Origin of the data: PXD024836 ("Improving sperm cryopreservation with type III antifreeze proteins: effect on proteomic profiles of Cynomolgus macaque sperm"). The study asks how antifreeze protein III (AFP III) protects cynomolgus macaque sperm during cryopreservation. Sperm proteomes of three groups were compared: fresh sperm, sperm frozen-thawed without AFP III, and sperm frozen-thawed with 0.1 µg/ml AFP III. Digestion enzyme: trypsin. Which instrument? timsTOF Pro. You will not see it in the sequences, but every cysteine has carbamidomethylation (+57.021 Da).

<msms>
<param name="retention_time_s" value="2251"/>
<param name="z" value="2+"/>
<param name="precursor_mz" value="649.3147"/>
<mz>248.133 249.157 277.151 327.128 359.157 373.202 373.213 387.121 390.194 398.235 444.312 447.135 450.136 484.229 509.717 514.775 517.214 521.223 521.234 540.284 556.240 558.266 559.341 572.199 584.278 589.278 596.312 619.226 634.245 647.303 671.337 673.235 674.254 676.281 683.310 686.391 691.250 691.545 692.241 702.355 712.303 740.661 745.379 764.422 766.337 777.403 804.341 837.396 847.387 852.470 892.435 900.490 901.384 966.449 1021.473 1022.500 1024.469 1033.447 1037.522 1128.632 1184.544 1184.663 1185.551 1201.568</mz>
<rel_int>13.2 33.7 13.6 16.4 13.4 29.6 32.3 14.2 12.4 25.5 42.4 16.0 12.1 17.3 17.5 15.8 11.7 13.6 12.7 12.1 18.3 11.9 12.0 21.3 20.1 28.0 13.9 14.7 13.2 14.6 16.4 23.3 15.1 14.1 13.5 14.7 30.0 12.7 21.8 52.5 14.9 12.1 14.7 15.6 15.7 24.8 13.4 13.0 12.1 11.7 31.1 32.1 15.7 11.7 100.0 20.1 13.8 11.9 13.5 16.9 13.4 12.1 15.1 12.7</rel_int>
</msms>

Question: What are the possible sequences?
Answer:
1. IYEDSMDLIAK [99%]

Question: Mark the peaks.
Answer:
ion	m/z
a2	249.157
b2	277.151
y4	444.312
b4	521.223
y5	559.341
y7	777.403
y8	892.435
y9	1021.473
y10	1184.544
y10 13C	1185.551

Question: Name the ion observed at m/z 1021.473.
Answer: Identity of m/z 1021.473: y9 - the last 9 residues (EDSMDLIAK), charge 1+.